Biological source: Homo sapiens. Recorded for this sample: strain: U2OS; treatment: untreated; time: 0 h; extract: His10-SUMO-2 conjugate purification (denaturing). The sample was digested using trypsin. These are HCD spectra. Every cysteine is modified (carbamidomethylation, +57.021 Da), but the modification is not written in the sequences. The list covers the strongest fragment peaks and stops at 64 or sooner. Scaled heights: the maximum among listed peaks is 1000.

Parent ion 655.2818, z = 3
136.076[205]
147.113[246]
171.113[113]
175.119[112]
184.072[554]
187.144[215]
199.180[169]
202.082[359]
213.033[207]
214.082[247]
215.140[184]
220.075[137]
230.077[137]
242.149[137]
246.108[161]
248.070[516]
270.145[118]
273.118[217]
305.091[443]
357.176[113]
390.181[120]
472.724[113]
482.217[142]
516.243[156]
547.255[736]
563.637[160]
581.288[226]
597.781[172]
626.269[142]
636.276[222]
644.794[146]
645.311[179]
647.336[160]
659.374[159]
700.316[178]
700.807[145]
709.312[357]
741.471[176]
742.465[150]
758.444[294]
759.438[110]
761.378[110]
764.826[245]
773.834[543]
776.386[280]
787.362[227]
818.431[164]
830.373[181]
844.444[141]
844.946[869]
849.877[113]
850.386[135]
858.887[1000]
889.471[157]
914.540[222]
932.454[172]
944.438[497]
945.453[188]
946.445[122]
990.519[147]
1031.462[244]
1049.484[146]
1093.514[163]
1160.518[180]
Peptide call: SCGLEEQESPHEVCFR - confident, 99%
Mods: only the fixed ones
Calculated monoisotopic mass: 1962.8200 Da
Error: +1.8 ppm
Bond coverage: 12 of 15
Protein match: Zinc finger protein 30 homolog (ZFP30, Q9Y2G7)
Residues: 111-126
Residues the ladder does not order: P10-E12, C14-F15
Ions assigned: 175.12 [y1]; 482.22 [y3]; 581.29 [y4]; 944.44 [y7]; 472.72 [y7 2+]; 1031.46 [y8]; 516.24 [y8 2+]; 1160.52 [y9]; 644.79 [y10 2+]; 709.31 [y11 2+]; 773.83 [y12 2+]; 830.37 [y13 2+]; 858.89 [y14 2+]; 626.27 [y15 3+]; 248.07 [b2]; 305.09 [b3]; 636.28 [y10-NH3 2+]; 700.32 [y11-H2O 2+]; 700.81 [y11-NH3 2+]; 764.83 [y12-H2O 2+]; 849.88 [y14-H2O 2+]; 220.08 [a2]; 850.39 [y14-H2O 2+ M+1]